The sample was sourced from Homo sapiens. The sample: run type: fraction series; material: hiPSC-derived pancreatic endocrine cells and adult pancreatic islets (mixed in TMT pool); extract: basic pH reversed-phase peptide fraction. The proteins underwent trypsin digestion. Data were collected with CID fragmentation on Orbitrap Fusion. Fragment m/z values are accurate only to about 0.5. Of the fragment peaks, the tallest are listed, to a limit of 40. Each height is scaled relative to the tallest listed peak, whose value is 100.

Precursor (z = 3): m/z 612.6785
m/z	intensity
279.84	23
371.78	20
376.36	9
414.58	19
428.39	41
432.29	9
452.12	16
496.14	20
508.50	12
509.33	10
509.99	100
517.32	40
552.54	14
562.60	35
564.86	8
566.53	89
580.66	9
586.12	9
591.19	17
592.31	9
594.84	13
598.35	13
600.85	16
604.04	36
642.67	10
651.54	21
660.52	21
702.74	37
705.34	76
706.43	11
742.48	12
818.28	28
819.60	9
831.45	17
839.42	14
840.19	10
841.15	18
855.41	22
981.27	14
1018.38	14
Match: [TMT6plex]-RGDLAIYLTSPSGTR
P(correct): 99%
Modified residues: a TMT 6/10/11-plex tag on the N-terminus; Chemical formula: C77[13C]4H135N22[15N]O25; Calculated mass: 1835.0104 Da; Mass error: +1.8 ppm; Share of listed intensity explained: 62%; Bond coverage: 8 of 14; Source protein: Proprotein convertase subtilisin/kexin type 5 (PCSK5, Q92824); Neutral mass: 1835.014 Da; Residues whose order the peaks leave open: R1-D3, L4-A5, P11-T14
Peak labels: 517.32 [y(5)], 604.04 [y(6) +S], 705.34 [y(7) +T], 818.28 [y(8) +L], 981.27 [y(9) +Y], 279.84 [b(3)²⁺ +[TMT6plex]-RGD], 742.48 [b(5) +LA], 371.78 [b(5)²⁺], 855.41 [b(6) +I], 428.39 [b(6)²⁺], 1018.38 [b(7) +Y], 509.99 [b(7)²⁺], 566.53 [b(8)²⁺ +L], 660.52 [b(10)²⁺ +TS], 831.45 [b(14)²⁺], 586.12 [y(6)-H2O], 706.43 [y(7) M+1]